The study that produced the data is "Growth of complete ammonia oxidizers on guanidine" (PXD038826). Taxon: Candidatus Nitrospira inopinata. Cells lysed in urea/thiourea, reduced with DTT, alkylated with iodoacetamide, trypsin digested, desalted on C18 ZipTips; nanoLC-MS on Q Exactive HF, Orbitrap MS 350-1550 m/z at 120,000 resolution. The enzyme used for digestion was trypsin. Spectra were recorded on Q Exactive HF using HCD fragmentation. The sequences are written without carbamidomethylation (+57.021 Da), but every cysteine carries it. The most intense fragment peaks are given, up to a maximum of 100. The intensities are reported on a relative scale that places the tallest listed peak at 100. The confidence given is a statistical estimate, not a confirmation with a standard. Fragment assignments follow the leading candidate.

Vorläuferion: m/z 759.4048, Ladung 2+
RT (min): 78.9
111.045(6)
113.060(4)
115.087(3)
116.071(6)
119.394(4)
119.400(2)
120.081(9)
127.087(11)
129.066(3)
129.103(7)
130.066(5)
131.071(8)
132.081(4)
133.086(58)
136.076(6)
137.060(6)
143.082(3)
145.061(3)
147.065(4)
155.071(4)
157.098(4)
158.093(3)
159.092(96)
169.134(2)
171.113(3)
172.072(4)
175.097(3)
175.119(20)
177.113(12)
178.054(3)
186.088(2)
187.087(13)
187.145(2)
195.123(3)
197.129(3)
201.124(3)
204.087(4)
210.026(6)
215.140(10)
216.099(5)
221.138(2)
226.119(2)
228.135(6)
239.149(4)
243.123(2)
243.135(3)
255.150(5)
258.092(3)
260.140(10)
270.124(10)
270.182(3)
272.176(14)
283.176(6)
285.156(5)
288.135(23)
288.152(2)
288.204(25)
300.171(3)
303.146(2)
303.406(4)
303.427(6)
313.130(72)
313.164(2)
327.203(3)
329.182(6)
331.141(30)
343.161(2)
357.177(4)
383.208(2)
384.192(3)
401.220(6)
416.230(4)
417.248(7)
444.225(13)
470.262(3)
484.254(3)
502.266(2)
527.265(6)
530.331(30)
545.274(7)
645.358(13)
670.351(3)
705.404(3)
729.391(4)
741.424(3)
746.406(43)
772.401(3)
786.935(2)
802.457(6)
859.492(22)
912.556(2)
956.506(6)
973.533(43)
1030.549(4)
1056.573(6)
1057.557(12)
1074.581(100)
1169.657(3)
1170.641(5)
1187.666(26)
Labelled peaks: 175.119: y1; 288.204: y2; 417.248: y3; 530.331: y4; 645.358: y5; 746.406: y6; 859.492: y7; 973.533: y8; 1074.581: y9; 1187.666: y10; 145.061: b1; 331.141: b2; 444.225: b3; 545.274: b4; 772.401: b6; 158.093: y1-NH3; 956.506: y8-NH3; 1056.573: y9-H2O; 1057.557: y9-NH3; 1169.657: y10-H2O; 1170.641: y10-NH3; 313.130: b2-H2O; 527.265: b4-H2O; 303.146: a2; 416.230: a3; 187.145: int(IT-CO); 197.129: int(IT-H2O); 215.140: int(IT); 216.099: int(TN); 228.135: int(NL); 243.135: int(LE); 272.176: int(WI-CO); 300.171: int(WI); 329.182: int(ITN); 383.208: int(WIT-H2O); 401.220: int(WIT); 159.092: W immonium
Shortlist:
* [+43.0058]-TWITNLTDLELR | high
Formula: C67H108N18O22; Calculated mass: 1516.7886 Da; Bond coverage: 11 of 11; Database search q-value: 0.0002; Neutral mass: 1516.795 Da; Residues the ladder does not order: none